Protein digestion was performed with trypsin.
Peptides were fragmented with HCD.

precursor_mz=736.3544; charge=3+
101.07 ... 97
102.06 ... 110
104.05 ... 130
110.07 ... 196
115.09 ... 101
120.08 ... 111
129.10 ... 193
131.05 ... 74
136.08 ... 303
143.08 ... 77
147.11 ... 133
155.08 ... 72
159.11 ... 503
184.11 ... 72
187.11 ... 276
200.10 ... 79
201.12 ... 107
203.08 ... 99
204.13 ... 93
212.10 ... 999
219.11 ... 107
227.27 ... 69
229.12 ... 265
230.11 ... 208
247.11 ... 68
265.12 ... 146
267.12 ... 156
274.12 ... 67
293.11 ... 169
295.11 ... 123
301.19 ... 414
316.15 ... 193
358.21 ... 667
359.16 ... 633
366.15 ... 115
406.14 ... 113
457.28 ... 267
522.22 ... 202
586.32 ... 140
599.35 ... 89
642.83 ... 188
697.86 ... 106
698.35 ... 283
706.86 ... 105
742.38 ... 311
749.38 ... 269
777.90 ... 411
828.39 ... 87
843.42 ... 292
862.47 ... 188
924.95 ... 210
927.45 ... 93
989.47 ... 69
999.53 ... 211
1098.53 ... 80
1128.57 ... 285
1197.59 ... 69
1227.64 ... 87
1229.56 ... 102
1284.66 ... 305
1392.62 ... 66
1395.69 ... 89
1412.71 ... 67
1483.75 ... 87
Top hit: (+43.01)-SVEYMAAQGVEHLYEVGPGK - high, 90%
PTMs: carbamylation on the N-terminus | Elemental formula: C97H147N25O32S | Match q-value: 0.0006 | Order taken from the database: none
Fragment assignments:
imm. Q 101.07
imm. E 102.06
imm. M 104.05
imm. H 110.07
int. AA-CO 115.09
y1-H2O+ 129.10
b1+ 131.05
imm. Y 136.08
int. AA 143.08
y1+ 147.11
int. GP 155.08
y2-NH3+ 187.11
int. AQ 200.10
int. VE-CO 201.12
int. MA 203.08
y2+ 204.13
b2-H2O+ 212.10
int. VE 229.12
b2+ 230.11
int. EY-CO 265.12
int. YM-CO 267.12
int. MAA 274.12
int. EY 293.11
int. YM 295.11
y3+ 301.19
y4+ 358.21
b3+ 359.16
int. YMA 366.15
y5+ 457.28
b4+ 522.22
y6+ 586.32
y12++ 642.83
y13-H2O++ 697.86
y13-NH3++ 698.35
y13++ 706.86
y14++ 742.38
y7+ 749.38
y15++ 777.90
y16++ 843.42
y8+ 862.47
y17++ 924.95
y18++ 989.47
y9+ 999.53
y10+ 1128.57
y11+ 1227.64
y12+ 1284.66
y13-NH3+ 1395.69
y13+ 1412.71
y14+ 1483.75